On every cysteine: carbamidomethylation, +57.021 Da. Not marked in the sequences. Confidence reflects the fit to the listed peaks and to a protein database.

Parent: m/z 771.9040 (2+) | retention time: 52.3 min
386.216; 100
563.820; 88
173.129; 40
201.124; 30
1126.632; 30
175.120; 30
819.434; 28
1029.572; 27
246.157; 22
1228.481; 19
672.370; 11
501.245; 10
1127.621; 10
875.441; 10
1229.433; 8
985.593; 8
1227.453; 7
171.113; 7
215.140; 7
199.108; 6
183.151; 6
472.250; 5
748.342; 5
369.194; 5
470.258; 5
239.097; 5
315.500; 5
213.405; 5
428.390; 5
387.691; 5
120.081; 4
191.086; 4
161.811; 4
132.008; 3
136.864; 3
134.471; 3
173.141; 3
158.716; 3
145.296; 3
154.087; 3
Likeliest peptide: MSPTPPLFSLPEAR
Probability correct: 0.99
Modified residues: none
Precursor mass error: +1.5 ppm
Protein: THO complex subunit 1 (THOC1, Q96FV9)
Position in protein: 1-14
Protein's organism: Homo sapiens
Measured neutral mass: 1541.793 Da
Matched peaks:
563.82: y10++
173.13: int. SL-CO
201.12: int. SL
1126.63: y10
175.12: y1
819.43: y7
1029.57: y9
246.16: y2
672.37: y6
171.11: int. PT-CO
199.11: int. PT
472.25: y4
120.08: immonium F
191.09: a2

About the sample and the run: The sample was sourced from Homo sapiens. Digestion was done with trypsin. Fragmentation = HCD.